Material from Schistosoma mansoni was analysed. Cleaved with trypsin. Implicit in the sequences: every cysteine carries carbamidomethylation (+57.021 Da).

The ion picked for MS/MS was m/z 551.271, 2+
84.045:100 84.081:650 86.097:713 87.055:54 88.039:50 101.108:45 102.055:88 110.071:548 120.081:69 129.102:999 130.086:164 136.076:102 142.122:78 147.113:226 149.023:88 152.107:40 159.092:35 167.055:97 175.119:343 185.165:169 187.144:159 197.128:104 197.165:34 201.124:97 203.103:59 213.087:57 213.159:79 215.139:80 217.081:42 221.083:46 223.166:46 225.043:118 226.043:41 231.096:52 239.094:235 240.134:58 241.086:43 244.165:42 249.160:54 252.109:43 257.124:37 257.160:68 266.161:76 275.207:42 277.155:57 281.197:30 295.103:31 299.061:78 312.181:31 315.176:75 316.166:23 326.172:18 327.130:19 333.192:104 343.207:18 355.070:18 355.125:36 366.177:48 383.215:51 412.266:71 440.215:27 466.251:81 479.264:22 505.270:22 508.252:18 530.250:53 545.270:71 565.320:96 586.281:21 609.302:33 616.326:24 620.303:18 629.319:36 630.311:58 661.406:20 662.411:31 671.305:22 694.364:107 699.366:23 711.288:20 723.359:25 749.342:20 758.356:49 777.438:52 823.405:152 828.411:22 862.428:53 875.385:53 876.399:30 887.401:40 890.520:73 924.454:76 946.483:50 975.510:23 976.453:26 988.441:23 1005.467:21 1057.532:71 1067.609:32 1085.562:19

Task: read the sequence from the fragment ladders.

The precursor appears at m/z 551.271 with charge 2+; its neutral mass is 1100.527 Da.

y-ion series, C-terminus onward, starting at 19.018 (water plus a proton):
y1 175.119: +156.101 = R
y2 312.181: +137.062 = H
y3 383.215: +71.034 = A
y4 530.250: +147.035 = M(+15.99)
y5 629.319: +99.069 = V
y6 758.356: +129.037 = E
y7 887.401: +129.045 = E
y8 988.441: +101.040 = T
Intact peptide (MH+) less the final y ion: 113.09 = L/I

Record: peptide LTEEVM[+15.9949]AHR, matched; mass 1100.528 Da, calculated. The masses do not tell L from I, so that choice is not read from the ladders.

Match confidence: 0.99
Annotation:
86.097,Imm-L/I
110.071,Imm-H
175.119,y1
187.144,a2
823.405,y7-CH4SO
694.364,y6-CH4SO
197.128,b2-H2O
84.045,Imm-E-H2O
565.320,y5-CH4SO
102.055,Imm-E
466.251,y4-CH4SO
215.139,b2
924.454,y8-CH4SO
530.250,y4
383.215,y3
758.356,y6
887.401,y7
629.319,y5
312.181,y2
988.441,y8
326.172,b3-H2O
Likely also present: VLIDHIHKK/2 at m/z 551.84, with y1 147.113, b2 213.159, y2 275.207, y3 412.266, y5 662.411, y6 777.438, y7 890.520